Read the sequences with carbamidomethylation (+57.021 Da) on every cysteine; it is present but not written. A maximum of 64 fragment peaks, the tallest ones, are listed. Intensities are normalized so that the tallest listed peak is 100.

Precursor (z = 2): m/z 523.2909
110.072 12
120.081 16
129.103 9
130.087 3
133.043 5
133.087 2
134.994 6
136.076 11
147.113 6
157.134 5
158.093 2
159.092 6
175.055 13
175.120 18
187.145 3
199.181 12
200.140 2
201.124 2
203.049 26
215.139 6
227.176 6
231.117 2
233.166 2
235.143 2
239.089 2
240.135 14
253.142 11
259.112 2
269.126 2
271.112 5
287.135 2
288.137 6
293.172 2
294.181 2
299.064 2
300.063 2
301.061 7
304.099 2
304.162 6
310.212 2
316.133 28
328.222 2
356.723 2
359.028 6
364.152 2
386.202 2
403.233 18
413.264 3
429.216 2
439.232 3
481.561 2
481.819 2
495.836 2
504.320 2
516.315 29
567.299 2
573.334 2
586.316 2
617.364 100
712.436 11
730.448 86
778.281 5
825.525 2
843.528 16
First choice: [+42.0106]-CILTLVER - very high
Chemical formula: C45H80N12O14S
Monoisotopic mass: 1044.5638 Da
Intensity explained: 71%
Bonds covered: 7 of 7
Residues whose order the peaks leave open: none
Marked peaks:
imm C(cam): 133.04
y1-17: 158.09
a1: 175.06
y1: 175.12
int(LT-28): 187.15
int(IL-28): 199.18
b1: 203.05
int(LT): 215.14
int(IL): 227.18
y2-17: 287.14
a2: 288.14
y2: 304.16
int(ILT-18): 310.21
b2: 316.13
int(ILT): 328.22
y6-18^2+: 356.72
y3-17: 386.20
y3: 403.23
y7-18^2+: 413.26
b3: 429.22
y4: 516.32
y5: 617.36
y6-18: 712.44
y6: 730.45
y7-18: 825.53
y7: 843.53

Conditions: Sample origin: Homo sapiens. Tandem mass spectra were obtained by HCD.